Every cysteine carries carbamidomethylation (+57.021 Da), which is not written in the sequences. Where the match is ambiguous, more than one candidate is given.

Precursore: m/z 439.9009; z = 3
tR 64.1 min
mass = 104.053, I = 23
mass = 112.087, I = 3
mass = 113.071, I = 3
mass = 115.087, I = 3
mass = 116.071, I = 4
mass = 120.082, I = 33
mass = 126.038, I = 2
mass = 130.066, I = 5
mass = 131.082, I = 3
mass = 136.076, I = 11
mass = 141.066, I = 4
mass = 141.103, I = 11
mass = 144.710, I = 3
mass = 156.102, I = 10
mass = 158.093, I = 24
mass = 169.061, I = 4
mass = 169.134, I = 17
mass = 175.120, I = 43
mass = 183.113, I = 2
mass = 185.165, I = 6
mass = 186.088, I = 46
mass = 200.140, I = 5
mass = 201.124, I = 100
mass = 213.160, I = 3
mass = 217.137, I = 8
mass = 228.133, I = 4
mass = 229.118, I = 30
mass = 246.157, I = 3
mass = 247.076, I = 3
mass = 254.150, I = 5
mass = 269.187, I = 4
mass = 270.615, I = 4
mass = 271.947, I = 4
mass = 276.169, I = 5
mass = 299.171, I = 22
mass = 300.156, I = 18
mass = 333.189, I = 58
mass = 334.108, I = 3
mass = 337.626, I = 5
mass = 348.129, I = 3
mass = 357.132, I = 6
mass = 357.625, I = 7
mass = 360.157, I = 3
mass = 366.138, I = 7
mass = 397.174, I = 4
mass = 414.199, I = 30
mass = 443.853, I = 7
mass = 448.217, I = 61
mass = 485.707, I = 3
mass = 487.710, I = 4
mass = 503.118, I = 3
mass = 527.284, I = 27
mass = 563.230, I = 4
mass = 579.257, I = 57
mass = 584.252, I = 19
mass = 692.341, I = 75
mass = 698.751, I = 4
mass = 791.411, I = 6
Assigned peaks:
175.120: y1
246.157: y2
333.189: y3
448.217: y4
579.257: y5
692.341: y6
791.411: y7
229.118: b2
300.156: b3
414.199: b4
527.284: b5
158.093: y1-NH3
397.174: b4-NH3
201.124: a2
185.165: internal LV-CO
186.088: internal AN
200.140: internal NL-CO
213.160: internal LV
228.133: internal NL
247.076: internal MD
299.171: internal IAN
334.108: internal MDS
360.157: internal LMD
104.053: imm M
112.087: imm R-NH3
Likeliest peptide: DIANLVLMDSAR
P(correct): 99%
PTMs: none; Formula: C55H96N16O19S; Monoisotopic mass: 1316.6758 Da; Mass error: +3.8 ppm; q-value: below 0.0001; Measured neutral mass: 1316.681 Da

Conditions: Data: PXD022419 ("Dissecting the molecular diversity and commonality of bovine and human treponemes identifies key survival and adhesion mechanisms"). Conditions of this sample: material: cell pellet. Enzyme: trypsin. Spectra were acquired on Q Exactive.